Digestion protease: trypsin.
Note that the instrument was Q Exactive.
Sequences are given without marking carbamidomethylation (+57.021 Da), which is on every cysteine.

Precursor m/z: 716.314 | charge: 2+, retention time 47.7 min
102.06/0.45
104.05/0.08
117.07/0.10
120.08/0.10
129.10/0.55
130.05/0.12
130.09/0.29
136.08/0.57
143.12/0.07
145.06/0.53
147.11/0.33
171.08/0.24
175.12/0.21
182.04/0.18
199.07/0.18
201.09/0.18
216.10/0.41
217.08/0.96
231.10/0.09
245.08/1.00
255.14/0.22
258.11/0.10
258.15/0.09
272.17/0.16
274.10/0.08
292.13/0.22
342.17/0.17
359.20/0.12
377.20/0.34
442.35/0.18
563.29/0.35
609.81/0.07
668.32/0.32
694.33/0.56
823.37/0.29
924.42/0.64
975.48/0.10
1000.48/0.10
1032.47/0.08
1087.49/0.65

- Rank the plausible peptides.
  SGAEYTEMGFSPR
Reliability: 0.99

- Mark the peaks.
  m/z 102.06: Imm-E
m/z 104.05: Imm-M
m/z 117.07: a2
m/z 120.08: Imm-F
m/z 136.08: Imm-Y
m/z 145.06: b2
m/z 175.12: y1
m/z 201.09: internal-AE
m/z 216.10: b3
m/z 231.10: internal-TE
m/z 255.14: y2-NH3
m/z 258.11: internal-GAE
m/z 272.17: y2
m/z 292.13: internal-GFS
m/z 342.17: y3-NH3
m/z 359.20: y3
m/z 563.29: y5
m/z 694.33: y6
m/z 823.37: y7
m/z 924.42: y8
m/z 1087.49: y9